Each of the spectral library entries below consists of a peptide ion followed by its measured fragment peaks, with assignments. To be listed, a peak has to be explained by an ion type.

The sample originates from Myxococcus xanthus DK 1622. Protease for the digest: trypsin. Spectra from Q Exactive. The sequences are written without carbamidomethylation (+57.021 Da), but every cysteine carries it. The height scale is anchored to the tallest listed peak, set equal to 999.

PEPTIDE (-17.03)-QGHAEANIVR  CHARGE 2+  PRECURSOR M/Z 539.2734
84.045	114	a1+
86.097	999	imm(L/I)
101.071	47	imm(Q)
102.055	111	imm(E)
110.072	967	imm(H)
112.087	52	imm(R-NH3)
141.066	62	a2+
158.093	119	y1-NH3+
175.119	942	y1+
274.187	110	y2+
278.125	416	a3+
306.119	879	b3+
349.162	281	a4+
377.156	351	b4+
455.249	148	y8++
501.312	99	y4+
506.197	193	b5+
530.269	147	prec-H2O++
572.355	463	y5+
577.238	48	b6+
701.396	462	y6+
772.431	652	y7+
804.365	60	b8+
Chance of being right: 99%

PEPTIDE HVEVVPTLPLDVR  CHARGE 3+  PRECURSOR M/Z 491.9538
102.055	28	imm(E)
110.072	366	imm(H)
158.093	50	y1-NH3+
169.133	51	int(VP-CO)
171.113	83	int(PT-CO)
175.119	262	y1+
181.097	184	int(PT-H2O)
183.149	133	int(LP-CO)
197.128	64	int(VP)
199.108	108	int(PT)
201.124	49	int(VE-CO)
209.140	156	a2+
211.144	58	int(LP)
215.139	27	int(TL)
229.119	36	int(VE)
237.135	290	b2+
257.160	42	y2-NH3+
274.187	999	y2+
300.179	333	y5++
326.172	116	int(PLD)
328.186	43	int(VEV)
348.167	100	b3-H2O+
366.177	164	b3+
389.214	115	y3+
437.252	75	a4+
465.246	467	b4+
502.298	124	y4+
536.320	104	a5+
564.314	627	b5+
582.327	36	y5-NH3+
599.352	865	y5+
712.439	65	y6+
744.406	141	b7-H2O+
762.416	55	b7+
813.480	56	y7+
910.538	66	y8+
Chance of being right: 99%

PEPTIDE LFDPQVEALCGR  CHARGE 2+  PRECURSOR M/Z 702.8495
101.072	283	imm(Q)
120.081	700	imm(F)
175.119	232	y1+
185.093	78	int(DP-CO)
198.125	110	int(PQ-CO)
213.087	77	int(DP)
226.119	652	int(PQ)
232.140	113	y2+
233.165	635	a2+
261.160	227	b2+
263.102	68	int(FD)
325.187	207	int(PQV)
341.145	144	int(DPQ)
376.188	192	b3+
392.172	156	y3+
440.212	80	int(DPQV)
457.728	84	y8-H2O++
505.255	144	y4+
506.748	177	y9-NH3++
515.262	683	y9++
576.293	366	y5+
705.336	736	y6+
804.404	743	y7+
915.432	112	y8-NH3+
932.458	192	y8+
1029.515	999	y9+
1144.543	296	y10+
Chance of being right: 99%

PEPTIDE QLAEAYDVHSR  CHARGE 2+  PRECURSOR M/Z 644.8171
101.072	116	a1+
102.055	99	imm(E)
110.072	121	imm(H)
158.093	81	y1-NH3+
175.119	499	y1+
201.087	415	int(AE)
214.155	820	a2+
224.139	78	b2-H2O+
242.149	300	b2+
262.151	113	y2+
272.125	69	int(AEA)
296.161	235	b3-NH3+
313.186	137	b3+
399.209	261	y3+
424.217	220	b4-H2O+
495.259	80	b5-H2O+
498.277	488	y4+
613.301	257	y5+
635.817	739	prec-H2O++
776.367	486	y6+
847.405	542	y7+
976.442	344	y8+
1047.485	999	y9+
Chance of being right: 99%